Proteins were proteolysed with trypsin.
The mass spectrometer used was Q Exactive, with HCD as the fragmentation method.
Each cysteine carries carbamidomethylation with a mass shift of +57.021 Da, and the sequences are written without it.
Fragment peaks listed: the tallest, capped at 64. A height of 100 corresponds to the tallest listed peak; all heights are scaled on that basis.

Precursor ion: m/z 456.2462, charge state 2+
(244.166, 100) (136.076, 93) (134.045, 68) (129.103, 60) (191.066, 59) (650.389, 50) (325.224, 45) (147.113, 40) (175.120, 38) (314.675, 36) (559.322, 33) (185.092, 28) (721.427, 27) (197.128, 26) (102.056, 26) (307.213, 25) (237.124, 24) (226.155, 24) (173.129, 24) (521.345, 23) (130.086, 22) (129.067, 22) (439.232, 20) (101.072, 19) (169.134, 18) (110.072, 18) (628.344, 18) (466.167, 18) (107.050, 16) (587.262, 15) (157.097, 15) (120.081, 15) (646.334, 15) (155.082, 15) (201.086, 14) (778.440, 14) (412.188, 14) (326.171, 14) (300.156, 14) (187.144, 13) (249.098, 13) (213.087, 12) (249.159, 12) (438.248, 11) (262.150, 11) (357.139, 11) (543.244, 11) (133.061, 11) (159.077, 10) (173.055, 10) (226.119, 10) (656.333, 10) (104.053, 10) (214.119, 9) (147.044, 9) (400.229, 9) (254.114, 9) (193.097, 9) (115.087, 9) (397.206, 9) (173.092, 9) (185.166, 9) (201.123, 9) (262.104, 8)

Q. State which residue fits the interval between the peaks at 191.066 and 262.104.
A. Between the peaks lies a gap of 71.038, matching alanine (A), for which the residue mass is 71.037.

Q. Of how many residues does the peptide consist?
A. It has 9 residues.

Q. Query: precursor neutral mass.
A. Using (m/z − 1.00728) × 2, the mass is 910.478 Da.

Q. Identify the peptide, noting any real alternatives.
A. KPVPVEAGD
P(correct): 0.99

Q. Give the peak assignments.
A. 102.056 is imm(E), 134.045 is y1, 173.055 is y2-H2O, 191.066 is y2, 226.155 is b2, 262.104 is y3, 300.156 is int. VEA, 307.213 is b3-H2O, 325.224 is b3, 326.171 is int. PVE, 397.206 is int. PVEA, 521.345 is b5, 587.262 is y6, 650.389 is b6, 721.427 is b7, 778.440 is b8

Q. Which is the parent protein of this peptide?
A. Regulator of microtubule dynamics protein 3 (RMDN3, A0A8V0ZZC4, Gallus gallus), residues 30 to 38.